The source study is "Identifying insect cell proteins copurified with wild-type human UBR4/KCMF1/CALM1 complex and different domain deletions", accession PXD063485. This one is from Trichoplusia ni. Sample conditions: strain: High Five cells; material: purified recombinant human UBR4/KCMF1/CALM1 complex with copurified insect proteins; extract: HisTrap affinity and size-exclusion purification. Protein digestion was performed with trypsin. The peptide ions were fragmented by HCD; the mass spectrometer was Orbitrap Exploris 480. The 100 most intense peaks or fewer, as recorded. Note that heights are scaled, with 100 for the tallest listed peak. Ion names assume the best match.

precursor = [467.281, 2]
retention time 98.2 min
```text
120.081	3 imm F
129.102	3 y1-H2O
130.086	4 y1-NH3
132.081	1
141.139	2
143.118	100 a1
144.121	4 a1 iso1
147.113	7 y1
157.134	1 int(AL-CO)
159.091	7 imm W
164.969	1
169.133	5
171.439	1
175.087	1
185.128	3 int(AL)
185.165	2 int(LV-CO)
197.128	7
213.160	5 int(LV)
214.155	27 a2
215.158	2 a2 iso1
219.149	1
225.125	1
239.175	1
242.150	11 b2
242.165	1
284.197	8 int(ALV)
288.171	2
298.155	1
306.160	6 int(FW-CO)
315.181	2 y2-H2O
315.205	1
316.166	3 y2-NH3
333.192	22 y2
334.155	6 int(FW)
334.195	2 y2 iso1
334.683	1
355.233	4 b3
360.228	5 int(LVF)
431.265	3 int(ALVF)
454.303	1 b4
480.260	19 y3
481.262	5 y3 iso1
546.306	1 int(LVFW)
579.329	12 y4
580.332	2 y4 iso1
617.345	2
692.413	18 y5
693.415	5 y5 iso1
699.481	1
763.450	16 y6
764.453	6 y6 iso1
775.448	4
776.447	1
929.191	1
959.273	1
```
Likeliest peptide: (cam)-LALVFWK, 0.90
Calculated monoisotopic mass: 932.5484 Da
Explained intensity: 90%
Cleavages seen: 6 of 6
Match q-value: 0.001
Source protein: Eukaryotic translation initiation factor 3 subunit A (LOC113502878, A0A7E5WI27)
Taxon: Trichoplusia ni
Precursor neutral mass: 932.547 Da
Order not fixed by the main ion series: none